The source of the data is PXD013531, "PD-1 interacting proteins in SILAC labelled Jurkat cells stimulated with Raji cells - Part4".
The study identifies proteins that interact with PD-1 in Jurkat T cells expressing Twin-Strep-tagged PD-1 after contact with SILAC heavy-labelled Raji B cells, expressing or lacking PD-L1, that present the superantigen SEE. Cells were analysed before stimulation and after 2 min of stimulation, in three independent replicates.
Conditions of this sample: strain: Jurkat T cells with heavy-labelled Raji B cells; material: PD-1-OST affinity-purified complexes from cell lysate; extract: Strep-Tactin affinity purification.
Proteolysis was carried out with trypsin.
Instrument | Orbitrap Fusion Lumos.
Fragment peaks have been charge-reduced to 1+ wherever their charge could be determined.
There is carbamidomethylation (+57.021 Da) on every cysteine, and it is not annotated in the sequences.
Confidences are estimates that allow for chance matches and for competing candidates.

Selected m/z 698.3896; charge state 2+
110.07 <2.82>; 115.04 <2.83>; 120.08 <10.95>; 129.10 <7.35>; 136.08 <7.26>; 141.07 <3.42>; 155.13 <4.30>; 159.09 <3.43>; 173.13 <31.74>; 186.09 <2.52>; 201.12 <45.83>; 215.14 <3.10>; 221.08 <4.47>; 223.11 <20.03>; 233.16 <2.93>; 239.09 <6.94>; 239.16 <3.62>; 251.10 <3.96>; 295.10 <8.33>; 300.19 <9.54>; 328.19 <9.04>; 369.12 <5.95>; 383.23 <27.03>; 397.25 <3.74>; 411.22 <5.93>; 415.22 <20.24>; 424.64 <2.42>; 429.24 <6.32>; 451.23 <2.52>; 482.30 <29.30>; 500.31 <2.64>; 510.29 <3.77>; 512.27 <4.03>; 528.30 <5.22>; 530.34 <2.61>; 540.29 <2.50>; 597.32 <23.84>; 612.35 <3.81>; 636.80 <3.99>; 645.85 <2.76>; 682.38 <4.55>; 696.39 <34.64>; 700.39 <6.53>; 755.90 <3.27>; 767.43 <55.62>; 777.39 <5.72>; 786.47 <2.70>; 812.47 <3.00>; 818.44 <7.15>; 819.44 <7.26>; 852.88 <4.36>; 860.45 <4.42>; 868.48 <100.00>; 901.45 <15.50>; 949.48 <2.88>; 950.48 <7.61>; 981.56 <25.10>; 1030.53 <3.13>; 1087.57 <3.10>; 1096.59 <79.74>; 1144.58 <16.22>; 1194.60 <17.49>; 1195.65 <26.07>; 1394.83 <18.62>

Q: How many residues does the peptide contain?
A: Peptide length = 13 residues.

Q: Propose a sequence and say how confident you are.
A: SLVDLTAVDVPTR[+10.0083] - confident

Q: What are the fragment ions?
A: 383.23 -> y3+; 482.30 -> y4+; 597.32 -> y5+; 696.39 -> y6+; 767.43 -> y7+; 868.48 -> y8+; 981.56 -> y9+; 1096.59 -> y10+; 1195.65 -> y11+; 201.12 -> b2+; 300.19 -> b3+; 415.22 -> b4+; 528.30 -> b5+; 700.39 -> b7+; 540.29 -> y10-NH3++; 510.29 -> b5-H2O+; 682.38 -> b7-H2O+; 173.13 -> a2+; 500.31 -> a5+; 215.14 -> LT internal; 328.19 -> LVD internal; 411.22 -> VDVP internal; 429.24 -> VDLT internal